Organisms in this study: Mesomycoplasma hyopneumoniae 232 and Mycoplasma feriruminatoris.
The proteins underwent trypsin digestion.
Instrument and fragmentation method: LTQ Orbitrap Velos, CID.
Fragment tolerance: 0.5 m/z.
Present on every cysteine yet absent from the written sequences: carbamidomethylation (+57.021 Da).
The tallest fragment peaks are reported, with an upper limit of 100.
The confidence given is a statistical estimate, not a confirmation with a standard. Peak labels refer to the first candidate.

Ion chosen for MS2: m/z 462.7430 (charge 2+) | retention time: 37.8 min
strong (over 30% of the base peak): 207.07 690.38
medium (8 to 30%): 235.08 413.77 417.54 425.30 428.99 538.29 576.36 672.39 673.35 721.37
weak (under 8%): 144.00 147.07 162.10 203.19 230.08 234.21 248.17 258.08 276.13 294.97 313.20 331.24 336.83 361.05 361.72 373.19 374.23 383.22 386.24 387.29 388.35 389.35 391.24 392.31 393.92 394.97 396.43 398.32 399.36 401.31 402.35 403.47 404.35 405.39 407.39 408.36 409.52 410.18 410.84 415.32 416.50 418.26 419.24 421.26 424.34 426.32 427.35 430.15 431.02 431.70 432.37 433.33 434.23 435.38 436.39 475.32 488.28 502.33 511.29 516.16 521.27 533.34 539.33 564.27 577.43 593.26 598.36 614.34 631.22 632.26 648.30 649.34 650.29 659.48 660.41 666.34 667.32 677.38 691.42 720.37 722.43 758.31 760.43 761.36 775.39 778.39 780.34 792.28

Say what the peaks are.
147.07 = y1 | 207.07 = a2 | 235.08 = b2 | 248.17 = y2 | 475.32 = y4 | 576.36 = y5 | 577.43 = y5 13C | 672.39 = y6-H2O | 677.38 = b6 | 690.38 = y6 | 691.42 = y6 13C | 760.43 = b7-H2O | 778.39 = b7

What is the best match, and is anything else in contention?
SFNTNITK - 99%

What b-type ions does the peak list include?
b2, b6 and b7.

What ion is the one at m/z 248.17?
m/z 248.17 = y2; the last 2 residues (TK), charge 1+.

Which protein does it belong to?
P95 outer membrane protein (P95, Q601C2, Mesomycoplasma hyopneumoniae), residues 293 to 300.